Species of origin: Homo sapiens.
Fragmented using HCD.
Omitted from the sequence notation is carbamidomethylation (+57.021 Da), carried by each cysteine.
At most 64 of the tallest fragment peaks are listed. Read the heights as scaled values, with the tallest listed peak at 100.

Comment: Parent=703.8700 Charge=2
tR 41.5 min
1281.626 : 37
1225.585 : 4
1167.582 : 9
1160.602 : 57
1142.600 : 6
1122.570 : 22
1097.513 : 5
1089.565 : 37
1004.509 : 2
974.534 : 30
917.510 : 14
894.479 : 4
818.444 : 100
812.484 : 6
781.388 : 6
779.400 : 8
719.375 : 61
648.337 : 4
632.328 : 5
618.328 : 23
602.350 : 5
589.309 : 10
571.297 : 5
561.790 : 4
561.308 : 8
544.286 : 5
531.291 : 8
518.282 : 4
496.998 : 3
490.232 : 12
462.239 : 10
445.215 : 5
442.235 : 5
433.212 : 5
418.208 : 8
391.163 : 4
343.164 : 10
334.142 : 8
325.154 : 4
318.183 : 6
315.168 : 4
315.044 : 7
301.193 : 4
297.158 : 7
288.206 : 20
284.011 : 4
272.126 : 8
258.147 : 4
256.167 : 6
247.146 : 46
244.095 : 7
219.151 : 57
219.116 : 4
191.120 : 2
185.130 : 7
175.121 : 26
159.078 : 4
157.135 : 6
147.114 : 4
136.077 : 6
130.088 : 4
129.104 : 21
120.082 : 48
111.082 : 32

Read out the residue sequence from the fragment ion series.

Precursor m/z 703.8700, charge 2+, neutral mass 1405.725 Da.

Series: y; read from: C-terminus; start: water plus a proton (19.018):
y1 175.121: +156.103 = R
y3 418.208: +243.087 = possibly D + Q, or E + N, or G + W
y4 531.291: +113.083 = L/I
y5 618.328: +87.037 = S
y6 719.375: +101.047 = T
y7 818.444: +99.069 = V
y8 917.510: +99.066 = V
y9 974.534: +57.024 = G
y10 1089.565: +115.031 = tentatively D
y11 1160.602: +71.037 = A
Whole peptide (MH+) minus the last y ion: 246.13 = possibly F + V

Start at 1.007 (a proton) and follow the b series from the N-terminus:
b2 247.146: +246.139 = possibly F + V
b3 318.183: +71.037 = A
b4 433.212: +115.029 = tentatively D
b5 490.232: +57.020 = G
b6 589.309: +99.077 = V

Reading, N- to C-terminus: <246.139>A<115.029>GVVTSL<243.087>R (unresolved stretches are given as masses). Read L as L or I.

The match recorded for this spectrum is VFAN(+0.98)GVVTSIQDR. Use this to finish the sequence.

246.139 = VF (calculated 246.137)
115.029 = N(+0.98) (calculated 115.027)
243.087 = QD (calculated 243.086)
Peptide mass: 1405.720 Da (calculated).

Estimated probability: 99%
Interpreted peaks: 175.121 -> y1+; 418.208 -> y3+; 531.291 -> y4+; 618.328 -> y5+; 719.375 -> y6+; 818.444 -> y7+; 917.510 -> y8+; 974.534 -> y9+; 1089.565 -> y10+; 1160.602 -> y11+; 247.146 -> b2+; 318.183 -> b3+; 433.212 -> b4+; 490.232 -> b5+; 589.309 -> b6+; 1142.600 -> y11-H2O+; 571.297 -> b6-H2O+; 219.151 -> a2+; 462.239 -> a5+; 561.308 -> a6+; 191.120 -> internal FA-CO; 219.116 -> internal FA; 244.095 -> internal QD; 256.167 -> internal GVV; 272.126 -> internal N(+0.98)GV; 334.142 -> internal FAN(+0.98); 343.164 -> internal AN(+0.98)GV; 391.163 -> internal FAN(+0.98)G; 120.082 -> immonium F